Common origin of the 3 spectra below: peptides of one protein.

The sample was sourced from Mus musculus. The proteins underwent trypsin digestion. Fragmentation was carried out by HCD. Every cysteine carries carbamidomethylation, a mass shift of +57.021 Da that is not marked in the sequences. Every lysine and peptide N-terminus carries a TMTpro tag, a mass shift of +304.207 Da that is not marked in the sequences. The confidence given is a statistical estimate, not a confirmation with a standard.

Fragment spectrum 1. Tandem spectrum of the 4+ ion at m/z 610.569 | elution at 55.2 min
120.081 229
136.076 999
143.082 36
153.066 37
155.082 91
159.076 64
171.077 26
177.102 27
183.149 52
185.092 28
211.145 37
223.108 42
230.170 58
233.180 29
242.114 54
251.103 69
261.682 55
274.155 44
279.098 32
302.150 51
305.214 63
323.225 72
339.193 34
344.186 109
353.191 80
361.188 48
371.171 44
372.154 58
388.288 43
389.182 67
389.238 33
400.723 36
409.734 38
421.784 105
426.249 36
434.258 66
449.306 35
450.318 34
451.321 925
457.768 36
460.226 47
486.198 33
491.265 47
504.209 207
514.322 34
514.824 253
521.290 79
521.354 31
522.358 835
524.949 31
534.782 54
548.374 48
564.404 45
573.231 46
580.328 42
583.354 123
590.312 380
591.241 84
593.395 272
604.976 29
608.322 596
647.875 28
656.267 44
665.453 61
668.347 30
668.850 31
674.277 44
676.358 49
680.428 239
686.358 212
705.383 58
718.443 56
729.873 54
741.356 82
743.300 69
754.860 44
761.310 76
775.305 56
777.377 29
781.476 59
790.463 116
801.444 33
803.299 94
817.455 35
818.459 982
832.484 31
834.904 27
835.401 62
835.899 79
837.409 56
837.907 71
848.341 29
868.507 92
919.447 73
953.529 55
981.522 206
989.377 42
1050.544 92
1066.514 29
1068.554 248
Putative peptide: ESSPLYSPGFSDSTSAAK, almost certain, 99%
Marked peaks:
451.321	y1
522.358	y2
261.682	y2^2+
593.395	y3
680.428	y4
781.476	y5
868.507	y6
686.358	y11^2+
729.873	y12^2+
434.258	b1
521.290	b2
608.322	b3
818.459	b5
981.522	b6
1068.554	b7
590.312	b3-18
1050.544	b7-18
580.328	a3
790.463	a5
953.529	a6
143.082	int. AA
155.082	int. PG
159.076	int. SA
183.149	int. PL-28
185.092	int. SP
211.145	int. PL
223.108	int. YS-28
242.114	int. SPG
251.103	int. YS
302.150	int. PGF
389.182	int. SPGF
504.209	int. PGFSD
591.241	int. PGFSDS
120.081	imm F
136.076	imm Y
305.214	tag ion

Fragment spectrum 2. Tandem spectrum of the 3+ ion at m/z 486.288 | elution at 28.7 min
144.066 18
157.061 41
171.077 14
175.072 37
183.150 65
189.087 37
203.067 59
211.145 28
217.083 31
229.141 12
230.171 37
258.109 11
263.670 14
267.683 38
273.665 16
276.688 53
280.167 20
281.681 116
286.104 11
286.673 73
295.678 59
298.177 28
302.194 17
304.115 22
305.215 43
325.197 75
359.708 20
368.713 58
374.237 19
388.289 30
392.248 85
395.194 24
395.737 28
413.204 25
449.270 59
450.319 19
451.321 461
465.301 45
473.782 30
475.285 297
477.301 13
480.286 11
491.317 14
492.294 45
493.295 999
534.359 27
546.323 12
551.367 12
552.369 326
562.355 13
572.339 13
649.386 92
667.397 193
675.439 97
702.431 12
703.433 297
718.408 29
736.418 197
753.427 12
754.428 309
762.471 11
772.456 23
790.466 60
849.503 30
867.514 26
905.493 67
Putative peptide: STPLSDTK, almost certain, 99%
Marked peaks:
451.321	y1
552.369	y2
276.688	y2^2+
667.397	y3
754.428	y4
867.514	y5
392.248	b1
493.295	b2
703.433	b4
790.466	b5
905.493	b6
534.359	y2-18
267.683	y2-18^2+
649.386	y3-18
325.197	y3-18^2+
736.418	y4-18
368.713	y4-18^2+
849.503	y5-18
473.782	y6-18^2+
475.285	b2-18
572.339	b3-18
772.456	b5-18
465.301	a2
562.355	a3
675.439	a4
762.471	a5
480.286	prec-18^3+
175.072	int. SD-28
183.150	int. PL-28
189.087	int. DT-28
203.067	int. SD
211.145	int. PL
217.083	int. DT
280.167	int. PLS-18
286.104	int. SDT-18
298.177	int. PLS
304.115	int. SDT
413.204	int. PLSD
305.215	tag ion

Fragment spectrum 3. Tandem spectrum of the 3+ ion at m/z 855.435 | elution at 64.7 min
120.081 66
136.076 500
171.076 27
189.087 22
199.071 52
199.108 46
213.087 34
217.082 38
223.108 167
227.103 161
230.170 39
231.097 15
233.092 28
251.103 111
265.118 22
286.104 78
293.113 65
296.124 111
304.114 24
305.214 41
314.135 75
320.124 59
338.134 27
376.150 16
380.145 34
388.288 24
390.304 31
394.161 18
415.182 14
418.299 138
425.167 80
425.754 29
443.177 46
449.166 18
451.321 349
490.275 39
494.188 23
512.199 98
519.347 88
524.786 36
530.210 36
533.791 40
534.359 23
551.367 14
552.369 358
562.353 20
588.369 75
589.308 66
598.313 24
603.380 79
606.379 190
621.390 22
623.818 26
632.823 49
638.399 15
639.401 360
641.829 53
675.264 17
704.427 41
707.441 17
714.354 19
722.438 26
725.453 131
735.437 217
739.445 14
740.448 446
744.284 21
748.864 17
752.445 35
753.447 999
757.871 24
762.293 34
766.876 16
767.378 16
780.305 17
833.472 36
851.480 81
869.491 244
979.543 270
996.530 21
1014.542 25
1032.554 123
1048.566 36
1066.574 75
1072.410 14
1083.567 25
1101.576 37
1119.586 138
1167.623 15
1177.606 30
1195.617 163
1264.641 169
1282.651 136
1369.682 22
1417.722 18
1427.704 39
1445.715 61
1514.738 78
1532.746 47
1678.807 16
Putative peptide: ITSFPESESYSYETSTK, almost certain, 99%
Marked peaks:
451.321	y1
552.369	y2
639.401	y3
740.448	y4
869.491	y5
1032.554	y6
1119.586	y7
641.829	y8^2+
1369.682	y9
418.299	b1
519.347	b2
606.379	b3
753.447	b4
979.543	b6
1066.574	b7
1195.617	b8
1282.651	b9
1445.715	b10
1532.746	b11
534.359	y2-18
621.390	y3-18
722.438	y4-18
851.480	y5-18
1014.542	y6-18
1101.576	y7-18
632.823	y8-18^2+
588.369	b3-18
735.437	b4-18
1048.566	b7-18
1177.606	b8-18
1264.641	b9-18
1427.704	b10-18
1514.738	b11-18
390.304	a1
725.453	a4
1167.623	a8
1417.722	a10
171.076	int. TS-18
189.087	int. TS
199.071	int. ES-18
199.108	int. PE-28
213.087	int. ET-18
217.082	int. ES
223.108	int. SY-28
227.103	int. PE
231.097	int. ET
233.092	int. SY-18
251.103	int. SY
265.118	int. YE-28
286.104	int. SES-18
293.113	int. YE
296.124	int. PES-18
304.114	int. SES
314.135	int. PES
320.124	int. SYS-18
338.134	int. SYS
376.150	int. YET-18
380.145	int. ESY
394.161	int. YET
443.177	int. PESE
530.210	int. PESES
120.081	imm F
136.076	imm Y
305.214	tag ion

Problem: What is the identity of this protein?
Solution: Microtubule-associated protein 1B (Map1b, P14873).